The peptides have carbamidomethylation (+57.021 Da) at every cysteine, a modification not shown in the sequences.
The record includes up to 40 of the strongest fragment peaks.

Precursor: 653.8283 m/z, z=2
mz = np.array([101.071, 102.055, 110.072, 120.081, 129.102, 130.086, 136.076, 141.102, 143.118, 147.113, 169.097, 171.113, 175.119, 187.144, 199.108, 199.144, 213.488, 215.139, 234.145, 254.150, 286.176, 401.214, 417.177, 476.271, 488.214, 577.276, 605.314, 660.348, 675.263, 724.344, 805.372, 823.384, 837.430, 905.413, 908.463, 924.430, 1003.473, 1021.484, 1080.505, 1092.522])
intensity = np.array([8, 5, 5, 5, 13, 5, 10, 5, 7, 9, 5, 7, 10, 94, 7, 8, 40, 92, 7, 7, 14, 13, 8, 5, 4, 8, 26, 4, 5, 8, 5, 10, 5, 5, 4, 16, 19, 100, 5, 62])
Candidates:
- TLAPTW(diox)EELSK (high, 90%)
PTMs: dioxidation on W6
Elemental formula: C58H91N13O21
Calculated mass: 1305.6452 Da
Intensity explained: 78%
Backbone bonds with an ion: 8 of 10
From protein: Thioredoxin domain-containing protein 5 (TXNDC5, Q8NBS9)
Position in protein: 355-365
Organism: Homo sapiens
Precursor neutral mass: 1305.642 Da
Labelled peaks:
1021.484 y8
187.144 a2
215.139 b2
1092.522 y9
605.314 y5
1003.473 y8-H2O
924.430 y7
286.176 b3
129.102 y1-H2O
823.384 y6
147.113 y1
417.177 internal-PTW(diox)
199.108 internal-PT
234.145 y2
171.113 internal-PT-CO
130.086 y1-NH3
141.102 internal-AP-CO
476.271 y4
169.097 internal-AP
675.263 internal-PTW(diox)EE
102.055 immonium E
805.372 y6-H2O
488.214 internal-APTW(diox)

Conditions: The sample analysed here came from Homo sapiens. Conditions of this sample: strain: HEK293; material: cell lysate pull-down (bound fraction); extract: nanotrap immunoprecipitation. Cleavage enzyme: trypsin. What were the spectra measured on? Q Exactive HF. These are deconvoluted peaks, so an ion of higher charge, the precursor included, can appear at its 1+ m/z.